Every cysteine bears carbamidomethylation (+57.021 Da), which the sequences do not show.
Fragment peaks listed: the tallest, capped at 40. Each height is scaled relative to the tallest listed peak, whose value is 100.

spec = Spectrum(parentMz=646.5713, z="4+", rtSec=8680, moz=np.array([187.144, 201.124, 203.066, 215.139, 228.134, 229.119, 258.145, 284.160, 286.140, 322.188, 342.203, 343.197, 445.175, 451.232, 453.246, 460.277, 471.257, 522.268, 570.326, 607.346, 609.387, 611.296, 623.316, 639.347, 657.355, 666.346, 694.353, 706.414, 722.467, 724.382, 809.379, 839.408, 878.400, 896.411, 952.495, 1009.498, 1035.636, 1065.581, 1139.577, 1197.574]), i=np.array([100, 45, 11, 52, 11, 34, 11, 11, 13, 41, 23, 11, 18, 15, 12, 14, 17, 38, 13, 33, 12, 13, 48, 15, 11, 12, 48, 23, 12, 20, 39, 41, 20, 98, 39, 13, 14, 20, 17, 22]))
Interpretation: TLQGAVSPMTDSVVSTISDATAEFR
Posterior probability: 0.99
Formula: C109H179N29O41S
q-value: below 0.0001
Protein: Apolipoprotein A-I (LOC127362115, A0A8P4GDQ8)
Protein positions: 79-103
Fragment annotation: a2 187.144, IS internal 201.124, DS internal 203.066, b2 215.139, GAV internal 228.134, AVS internal 258.145, VSP internal 284.160, y2 322.188, b3 343.197, PMTD internal 445.175, y3 451.232, b5-H2O 453.246, b5 471.257, y4 522.268, b6 570.326, y5 623.316, b7-H2O 639.347, b7 657.355, y6 694.353, y7 809.379, y8-H2O 878.400, y8 896.411, y9 1009.498, y11 1197.574

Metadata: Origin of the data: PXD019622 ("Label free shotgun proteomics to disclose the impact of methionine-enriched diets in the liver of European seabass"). The analysed material came from Dicentrarchus labrax. The sample: material: liver; time: 85 days of feeding. Digestion enzyme: trypsin. For these measurements the instrument was Q Exactive.